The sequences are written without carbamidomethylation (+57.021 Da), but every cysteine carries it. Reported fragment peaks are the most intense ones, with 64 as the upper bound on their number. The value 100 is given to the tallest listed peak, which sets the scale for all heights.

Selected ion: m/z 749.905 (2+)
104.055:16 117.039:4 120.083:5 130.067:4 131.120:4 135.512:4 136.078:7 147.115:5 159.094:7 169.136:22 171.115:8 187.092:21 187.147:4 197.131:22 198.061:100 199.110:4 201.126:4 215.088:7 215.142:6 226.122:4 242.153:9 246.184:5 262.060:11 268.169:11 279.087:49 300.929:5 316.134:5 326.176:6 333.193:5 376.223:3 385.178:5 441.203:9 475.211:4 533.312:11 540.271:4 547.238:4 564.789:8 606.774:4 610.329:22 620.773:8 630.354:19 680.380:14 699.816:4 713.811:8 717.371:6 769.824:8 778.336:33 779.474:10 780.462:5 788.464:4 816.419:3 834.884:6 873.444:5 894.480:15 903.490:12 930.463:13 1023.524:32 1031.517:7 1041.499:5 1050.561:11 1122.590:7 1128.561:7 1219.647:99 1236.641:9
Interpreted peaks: y1 +K at 147.115, y4 +GAT at 376.223, y8 at 788.464, y9 +N(+0.98) at 903.490, y10 +F at 1050.561, b2 +LT at 215.142, b2-H2O at 197.131, b3-H2O at 268.169, a2 at 187.147, imm(F) at 120.083, imm(Y) at 136.078
Proposed peptide: LTAYFN(+0.98)GLLEGATK
Match probability: 80%
Measured neutral mass: 1497.795 Da

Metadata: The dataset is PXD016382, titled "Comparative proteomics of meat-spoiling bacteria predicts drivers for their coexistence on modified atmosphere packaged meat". Recorded for this sample: material: bacterial cells; medium: meat simulation medium; time: exponential growth phase. Proteins were subjected to digestion with trypsin. Measured on Q Exactive HF-X (HCD).